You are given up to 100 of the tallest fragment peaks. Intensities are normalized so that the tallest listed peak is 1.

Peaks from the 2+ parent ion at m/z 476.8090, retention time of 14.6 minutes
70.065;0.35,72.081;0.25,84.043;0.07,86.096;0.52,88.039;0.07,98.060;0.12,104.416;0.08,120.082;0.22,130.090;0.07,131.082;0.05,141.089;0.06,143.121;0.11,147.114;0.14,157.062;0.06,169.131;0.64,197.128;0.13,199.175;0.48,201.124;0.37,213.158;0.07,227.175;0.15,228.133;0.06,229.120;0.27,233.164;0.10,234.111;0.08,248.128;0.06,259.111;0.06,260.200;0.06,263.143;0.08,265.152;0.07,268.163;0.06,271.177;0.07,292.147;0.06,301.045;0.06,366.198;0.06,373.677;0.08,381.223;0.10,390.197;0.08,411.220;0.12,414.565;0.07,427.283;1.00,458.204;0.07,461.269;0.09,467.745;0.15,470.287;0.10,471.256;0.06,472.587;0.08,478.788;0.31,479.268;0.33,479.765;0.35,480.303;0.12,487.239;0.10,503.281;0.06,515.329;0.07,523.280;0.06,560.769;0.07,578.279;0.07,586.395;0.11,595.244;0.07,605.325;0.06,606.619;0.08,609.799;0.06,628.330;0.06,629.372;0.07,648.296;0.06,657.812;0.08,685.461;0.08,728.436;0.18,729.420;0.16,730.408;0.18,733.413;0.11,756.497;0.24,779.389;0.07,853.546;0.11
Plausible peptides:
1. VPAVVQVIK (firm)
PTMs: none | Formula: C45H81N11O11 | Theoretical neutral mass: 951.6117 Da | Error: -8.7 ppm | Backbone bonds with an ion: 6 of 8 | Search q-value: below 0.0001 | Taxon: Pseudomonas putida | Measured neutral mass: 951.603 Da
Ions assigned:
- 70.065: imm(P)
- 72.081: imm(V)
- 84.043: imm(Q-NH3)
- 86.096: imm(L/I)
- 147.114: y1
- 169.131: a2
- 197.128: b2
- 260.200: y2
- 268.163: b3
- 427.283: y8^2
- 586.395: y5
- 685.461: y6
- 756.497: y7
- 853.546: y8

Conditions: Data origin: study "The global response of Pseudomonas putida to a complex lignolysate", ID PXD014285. Organism of origin: Pseudomonas putida KT2440. Sample details: strain: KT2440; material: cell pellet; time: 10 hours. The peptides come from proteins digested with trypsin. Which instrument? 6550 iFunnel Q-TOF LC/MS.